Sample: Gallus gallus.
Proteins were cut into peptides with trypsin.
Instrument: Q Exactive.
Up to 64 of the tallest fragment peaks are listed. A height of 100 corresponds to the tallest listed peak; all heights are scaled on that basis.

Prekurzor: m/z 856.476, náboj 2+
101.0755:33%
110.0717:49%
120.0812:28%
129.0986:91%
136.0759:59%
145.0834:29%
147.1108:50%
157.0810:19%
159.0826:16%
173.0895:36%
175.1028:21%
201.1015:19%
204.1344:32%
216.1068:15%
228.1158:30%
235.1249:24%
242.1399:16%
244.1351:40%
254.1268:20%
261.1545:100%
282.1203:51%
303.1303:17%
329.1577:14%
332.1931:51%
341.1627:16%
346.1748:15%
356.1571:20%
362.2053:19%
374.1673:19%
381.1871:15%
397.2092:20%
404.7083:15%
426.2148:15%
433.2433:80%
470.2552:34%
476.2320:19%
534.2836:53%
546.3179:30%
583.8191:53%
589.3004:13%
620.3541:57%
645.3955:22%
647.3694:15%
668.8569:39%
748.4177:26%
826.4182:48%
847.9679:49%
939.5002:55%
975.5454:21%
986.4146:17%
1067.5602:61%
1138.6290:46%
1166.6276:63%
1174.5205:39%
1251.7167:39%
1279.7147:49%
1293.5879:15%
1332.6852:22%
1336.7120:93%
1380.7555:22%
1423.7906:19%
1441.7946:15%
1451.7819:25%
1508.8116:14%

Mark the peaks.
147.1108 [y1], 204.1344 [y2], 261.1545 [y3], 332.1931 [y4], 433.2433 [y5], 546.3179 [y6], 645.3955 [y7], 1441.7946 [y15], 826.4182 [b8], 939.5002 [b9], 470.2552 [b9^2+], 1067.5602 [b10], 534.2836 [b10^2+], 1166.6276 [b11], 583.8191 [b11^2+], 1279.7147 [b12], 1380.7555 [b13], 1451.7819 [b14], 1508.8116 [b15], 1423.7906 [y15-H2O], 254.1268 [b2-NH3], 404.7083 [b8-H2O^2+], 1138.6290 [a11], 1251.7167 [a12], 847.9679 [precursor-NH3^2+], 356.1571 [int(PNSG)]

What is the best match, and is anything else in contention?
NRPNSGSLIQVITAGGK
Est. probability: 99%